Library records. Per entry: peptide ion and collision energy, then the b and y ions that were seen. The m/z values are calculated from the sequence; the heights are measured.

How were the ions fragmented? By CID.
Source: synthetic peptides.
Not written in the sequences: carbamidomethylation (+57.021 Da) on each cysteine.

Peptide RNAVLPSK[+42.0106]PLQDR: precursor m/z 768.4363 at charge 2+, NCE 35
271.151; 3% b2
290.146; 1% y2
342.188; 3% b3
369.716; 1% b7^2
418.204; 1% y3
441.257; 10% b4
491.769; 2% y8^2
548.311; 2% y9^2
554.341; 41% b5
597.846; 2% y10^2
623.867; 1% b11^2
628.341; 20% y5
651.394; 3% b6
681.380; 1% b12^2
690.386; 1% y12^2
738.426; 10% b7
798.447; 4% y6
885.479; 4% y7
908.531; 53% b8
982.532; 58% y8
1005.584; 1% b9
1095.616; 17% y9
1118.668; 12% b10
1194.684; 10% y10
1246.727; 6% b11
1265.721; 15% y11
1361.754; 100% b12
1379.764; 30% y12

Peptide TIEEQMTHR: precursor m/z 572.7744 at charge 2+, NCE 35
175.119; 8% y1
215.139; 18% b2
272.637; 3% y4^2
312.178; 14% y2
336.666; 2% y5^2
344.182; 8% b3
401.187; 4% y6^2
413.226; 31% y3
465.709; 76% y7^2
473.224; 9% b4
485.719; 3% b8^2
522.251; 19% y8^2
544.266; 42% y4
601.283; 5% b5
672.325; 29% y5
732.323; 8% b6
801.367; 42% y6
833.371; 2% b7
930.410; 100% y7
970.430; 9% b8

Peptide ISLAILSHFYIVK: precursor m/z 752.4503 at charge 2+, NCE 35
246.181; 6% y2
314.207; 5% b3
359.265; 6% y3
385.245; 26% b4
403.732; 2% y6^2
447.248; 2% y7^2
491.790; 2% b9^2
498.329; 15% b5
503.790; 2% y8^2
522.329; 16% y4
560.332; 12% y9^2
573.321; 4% b10^2
595.850; 24% y10^2
611.413; 6% b6
629.863; 3% b11^2
652.392; 44% y11^2
669.397; 22% y5
679.398; 3% b12^2
695.908; 31% y12^2
698.445; 5% b7
806.456; 31% y6
835.504; 8% b8
893.488; 93% y7
982.572; 19% b9
1006.572; 100% y8
1119.656; 42% y9
1145.635; 25% b10
1190.693; 13% y10
1258.719; 37% b11
1303.777; 3% y11
1357.788; 27% b12

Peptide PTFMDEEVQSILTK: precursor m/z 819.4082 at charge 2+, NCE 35
248.160; 4% y2
346.176; 23% b3
361.245; 32% y3
459.269; 8% y8^2
474.329; 16% y4
477.217; 17% b4
523.790; 9% y9^2
561.361; 52% y5
581.304; 5% y10^2
592.244; 57% b5
646.824; 1% y11^2
689.419; 71% y6
720.358; 27% y12^2
721.286; 19% b6
770.882; 17% y13^2
788.488; 92% y7
850.329; 26% b7
917.530; 48% y8
949.397; 26% b8
1046.573; 75% y9
1077.456; 31% b9
1161.600; 100% y10
1164.488; 16% b10
1277.572; 10% b11
1292.640; 53% y11
1390.656; 12% b12
1439.709; 49% y12
1491.704; 5% b13
1540.756; 8% y13

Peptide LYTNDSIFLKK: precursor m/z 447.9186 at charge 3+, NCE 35
268.184; 2% y4^2
277.155; 8% b2
368.242; 3% y6^2
425.755; 2% y7^2
482.777; 2% y8^2
533.301; 100% y9^2
535.360; 3% y4
607.272; 5% b5
614.832; 22% y10^2

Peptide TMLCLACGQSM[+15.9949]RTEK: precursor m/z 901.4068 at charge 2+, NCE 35
346.180; 10% b3
377.203; 10% y3
506.210; 14% b4
533.304; 24% y4
556.745; 5% y9^2
592.263; 14% y10^2
619.294; 14% b5
648.805; 10% y11^2
680.340; 19% y5
690.331; 33% b6
713.309; 19% b12^2
728.821; 62% y12^2
763.833; 10% b13^2
767.372; 43% y6
785.363; 100% y13^2
828.354; 33% b14^2
850.362; 19% b7
952.452; 62% y8
1035.442; 14% b9
1112.482; 90% y9
1122.474; 14% b10
1183.519; 81% y10
1296.604; 33% y11
1425.611; 10% b12
1456.634; 19% y12
1526.658; 10% b13
1569.718; 10% y13
1655.701; 14% b14

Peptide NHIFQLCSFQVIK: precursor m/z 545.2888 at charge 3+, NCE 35
260.197; 16% y2
317.700; 3% y5^2
320.664; 19% b5^2
359.265; 9% y3
361.216; 9% y6^2
365.193; 3% b3
377.206; 62% b6^2
441.231; 41% y7^2
457.221; 91% b7^2
487.324; 16% y4
497.773; 28% y8^2
500.737; 25% b8^2
512.262; 16% b4
561.802; 6% y9^2
574.271; 6% b9^2
634.392; 22% y5
635.337; 6% y10^2
638.301; 16% b10^2
640.320; 56% b5
687.835; 53% b11^2
691.879; 3% y11^2
721.424; 94% y6
744.377; 100% b12^2
753.404; 28% b6
881.455; 53% y7
913.435; 6% b7
994.539; 9% y8

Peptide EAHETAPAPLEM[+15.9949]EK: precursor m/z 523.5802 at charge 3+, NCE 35
368.667; 15% b7^2
381.689; 100% y6^2
404.185; 39% b8^2
423.191; 1% y3
452.712; 8% b9^2
465.734; 32% y8^2
467.188; 3% b4
501.252; 4% y9^2
509.254; 5% b10^2
552.233; 6% y4
573.775; 2% b11^2
639.273; 15% b6
647.293; 1% b12^2
665.317; 6% y5
711.814; 2% b13^2
762.370; 40% y6
807.363; 40% b8
833.407; 2% y7
930.460; 2% y8